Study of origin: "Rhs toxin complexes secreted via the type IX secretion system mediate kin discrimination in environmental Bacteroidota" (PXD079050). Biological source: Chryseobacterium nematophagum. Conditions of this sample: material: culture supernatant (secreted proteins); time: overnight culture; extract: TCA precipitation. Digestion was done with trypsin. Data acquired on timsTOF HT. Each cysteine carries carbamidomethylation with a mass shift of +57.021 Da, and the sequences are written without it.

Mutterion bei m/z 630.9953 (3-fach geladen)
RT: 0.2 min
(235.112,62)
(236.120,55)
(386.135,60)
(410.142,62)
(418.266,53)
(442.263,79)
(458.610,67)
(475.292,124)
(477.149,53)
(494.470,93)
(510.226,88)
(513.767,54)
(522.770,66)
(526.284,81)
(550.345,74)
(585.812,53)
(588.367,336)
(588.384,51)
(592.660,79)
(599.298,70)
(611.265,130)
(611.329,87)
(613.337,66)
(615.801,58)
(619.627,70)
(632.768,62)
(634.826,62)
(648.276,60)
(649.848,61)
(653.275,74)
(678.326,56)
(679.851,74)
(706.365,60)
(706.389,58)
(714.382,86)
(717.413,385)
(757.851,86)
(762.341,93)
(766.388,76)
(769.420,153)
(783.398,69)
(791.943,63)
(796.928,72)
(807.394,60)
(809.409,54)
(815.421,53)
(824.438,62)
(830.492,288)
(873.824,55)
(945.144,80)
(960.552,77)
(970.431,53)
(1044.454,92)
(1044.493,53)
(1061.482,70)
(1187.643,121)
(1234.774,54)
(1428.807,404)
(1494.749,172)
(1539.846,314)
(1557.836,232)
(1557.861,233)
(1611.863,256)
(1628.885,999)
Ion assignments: a2+ (235.112) | AEIK internal (442.263) | y4+ (475.292) | y11-NH3++ (585.812) | y5+ (588.367) | y12-NH3++ (649.848) | y13-NH3++ (706.389) | y6+ (717.413) | y7+ (830.492) | b10-NH3+ (1044.454) | b10+ (1061.482) | y11+ (1187.643) | y13+ (1428.807) | y14-H2O+ (1539.846) | y14+ (1557.836) | y15-NH3+ (1611.863) | y15+ (1628.885)
Peptide call: DFAEIKGNGEIEINITK
Estimated probability: 90%
Modified residues: none | Elemental formula: C83H135N21O29 | Theoretical neutral mass: 1889.9735 Da | Precursor error: -5.0 ppm | Cleavages seen: 8 of 16 | Species: Chryseobacterium nematophagum | Neutral mass: 1889.964 Da | Order not shown by the fragments: D1-F2, I5-K6, G7-E10, N14-K17